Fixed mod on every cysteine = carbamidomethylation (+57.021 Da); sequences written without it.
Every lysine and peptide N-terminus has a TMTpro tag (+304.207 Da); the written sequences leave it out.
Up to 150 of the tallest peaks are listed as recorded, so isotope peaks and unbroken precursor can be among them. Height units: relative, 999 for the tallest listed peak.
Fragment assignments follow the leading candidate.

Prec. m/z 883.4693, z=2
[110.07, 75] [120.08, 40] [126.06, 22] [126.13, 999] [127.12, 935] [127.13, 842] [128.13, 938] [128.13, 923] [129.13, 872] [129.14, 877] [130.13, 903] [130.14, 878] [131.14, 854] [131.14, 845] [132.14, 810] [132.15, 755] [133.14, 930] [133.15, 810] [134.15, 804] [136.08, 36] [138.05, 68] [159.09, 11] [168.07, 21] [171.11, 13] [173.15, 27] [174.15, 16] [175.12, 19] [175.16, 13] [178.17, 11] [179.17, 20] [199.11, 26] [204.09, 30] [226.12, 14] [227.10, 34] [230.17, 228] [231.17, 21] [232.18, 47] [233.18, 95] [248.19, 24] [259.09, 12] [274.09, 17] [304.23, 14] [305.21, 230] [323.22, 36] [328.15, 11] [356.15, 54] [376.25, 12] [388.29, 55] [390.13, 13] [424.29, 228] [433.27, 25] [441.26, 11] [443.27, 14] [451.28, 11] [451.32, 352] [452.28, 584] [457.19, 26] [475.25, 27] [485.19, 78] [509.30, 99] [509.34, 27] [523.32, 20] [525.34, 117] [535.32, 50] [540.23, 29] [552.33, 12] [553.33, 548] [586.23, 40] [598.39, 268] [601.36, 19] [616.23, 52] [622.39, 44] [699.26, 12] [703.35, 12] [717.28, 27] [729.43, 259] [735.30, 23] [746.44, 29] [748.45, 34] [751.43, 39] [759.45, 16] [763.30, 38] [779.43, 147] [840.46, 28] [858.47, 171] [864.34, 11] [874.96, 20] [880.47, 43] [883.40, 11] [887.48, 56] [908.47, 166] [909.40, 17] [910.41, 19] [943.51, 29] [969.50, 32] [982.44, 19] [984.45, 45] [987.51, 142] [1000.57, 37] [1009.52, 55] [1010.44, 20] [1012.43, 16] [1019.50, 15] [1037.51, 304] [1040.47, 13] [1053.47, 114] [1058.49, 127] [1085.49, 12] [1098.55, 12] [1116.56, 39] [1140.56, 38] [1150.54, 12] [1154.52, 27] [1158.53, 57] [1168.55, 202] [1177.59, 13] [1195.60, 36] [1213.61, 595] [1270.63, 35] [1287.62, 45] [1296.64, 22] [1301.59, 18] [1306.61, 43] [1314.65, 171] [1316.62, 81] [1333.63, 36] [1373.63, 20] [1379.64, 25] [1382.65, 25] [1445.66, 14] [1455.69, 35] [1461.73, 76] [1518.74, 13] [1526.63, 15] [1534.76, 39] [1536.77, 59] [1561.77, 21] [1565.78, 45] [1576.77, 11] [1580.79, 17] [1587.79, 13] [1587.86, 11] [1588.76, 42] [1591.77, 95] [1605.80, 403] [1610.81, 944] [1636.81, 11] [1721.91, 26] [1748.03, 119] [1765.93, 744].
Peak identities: 120.08 imm(F), 126.13 reporter, 127.12 reporter, 127.13 reporter, 128.13 reporter, 128.13 reporter, 129.13 reporter, 129.14 reporter, 130.13 reporter, 130.14 reporter, 131.14 reporter, 131.14 reporter, 132.14 reporter, 132.15 reporter, 133.14 reporter, 133.15 reporter, 134.15 reporter, 171.11 internal TP-CO, 199.11 internal TP, 227.10 internal PE, 259.09 internal EE, 305.21 tag ion, 328.15 internal TPE, 356.15 internal PEE, 390.13 internal EEM, 424.29 a1, 451.32 y1, 452.28 b1, 457.19 internal TPEE, 485.19 internal PEEE, 525.34 a2, 535.32 b2-H2O, 553.33 b2, 598.39 y2, 616.23 internal PEEEM, 622.39 a3, 729.43 y3, 751.43 a4, 763.30 internal PEEEMF, 779.43 b4, 840.46 y4-H2O, 858.47 y4, 874.96 parent-NH3++, 880.47 a5, 908.47 b5, 969.50 y5-H2O, 987.51 y5, 1009.52 a6, 1019.50 b6-H2O, 1037.51 b6, 1098.55 y6-H2O, 1116.56 y6, 1140.56 a7, 1150.54 b7-H2O, 1168.55 b7, 1195.60 y7-H2O, 1213.61 y7, 1296.64 y8-H2O, 1314.65 y8, 1765.93 parent
Best candidate: FTPEEEMFK
Certainty: 99%
Next best: n/a
PTMs: only the fixed ones; Chemical formula: C69[13C]14H126N12[15N]4O23S; Precursor mass error: -0.7 ppm; Matched intensity: 82%; Bonds covered: 8 of 8; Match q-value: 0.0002

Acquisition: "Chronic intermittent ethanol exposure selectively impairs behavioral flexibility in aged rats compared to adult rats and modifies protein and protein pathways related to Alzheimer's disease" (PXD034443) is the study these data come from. The material is from Rattus norvegicus. Peptides were produced with trypsin as the protease. The data come from Q Exactive HF.